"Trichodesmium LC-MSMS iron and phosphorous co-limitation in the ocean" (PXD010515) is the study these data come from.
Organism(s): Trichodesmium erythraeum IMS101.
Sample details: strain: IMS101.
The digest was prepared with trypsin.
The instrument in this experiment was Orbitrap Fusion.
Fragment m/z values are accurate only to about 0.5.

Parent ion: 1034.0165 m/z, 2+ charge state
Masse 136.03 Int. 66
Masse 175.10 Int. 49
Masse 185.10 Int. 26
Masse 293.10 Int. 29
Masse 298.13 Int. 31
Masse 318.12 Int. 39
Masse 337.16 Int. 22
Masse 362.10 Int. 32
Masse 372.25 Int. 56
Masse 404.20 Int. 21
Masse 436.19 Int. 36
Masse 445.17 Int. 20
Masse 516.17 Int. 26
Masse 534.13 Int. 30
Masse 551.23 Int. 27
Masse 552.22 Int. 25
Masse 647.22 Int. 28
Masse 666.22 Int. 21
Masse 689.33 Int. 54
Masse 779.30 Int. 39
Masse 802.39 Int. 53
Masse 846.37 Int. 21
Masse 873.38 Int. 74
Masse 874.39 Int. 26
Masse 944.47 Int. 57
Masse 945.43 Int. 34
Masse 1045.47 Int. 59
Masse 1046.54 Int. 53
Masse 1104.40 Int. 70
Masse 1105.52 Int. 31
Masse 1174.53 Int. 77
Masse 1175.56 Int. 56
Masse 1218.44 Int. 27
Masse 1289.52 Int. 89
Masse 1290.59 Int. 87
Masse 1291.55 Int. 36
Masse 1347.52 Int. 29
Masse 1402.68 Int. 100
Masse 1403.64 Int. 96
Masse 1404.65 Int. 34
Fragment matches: 175.10 y1 +R | 689.33 y6 | 802.39 y7 +I | 873.38 y8 +A | 944.47 y9 +A | 1045.47 y10 +T | 1174.53 y11 +E | 1289.52 y12 +D | 1402.68 y13 +L | 552.22 b5 | 318.12 b3-H2O | 534.13 b5-H2O | 647.22 b6-H2O | 136.03 imm. Y | 874.39 y8 13C | 945.43 y9 13C | 1175.56 y11 13C | 1290.59 y12 13C | 1403.64 y13 13C
Peptide call: ATYESILDETAAINTALDR 0.99
Molecular formula: C88H143N23O34
Precursor error: +0.8 ppm
Intensity explained: 62%
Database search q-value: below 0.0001
From protein: Cyanophycin synthetase (Tery_1965, Q113V7)
Position in protein: 834-852
Species: Trichodesmium erythraeum
Order not fixed by the main ion series: A1-S5, N14-D18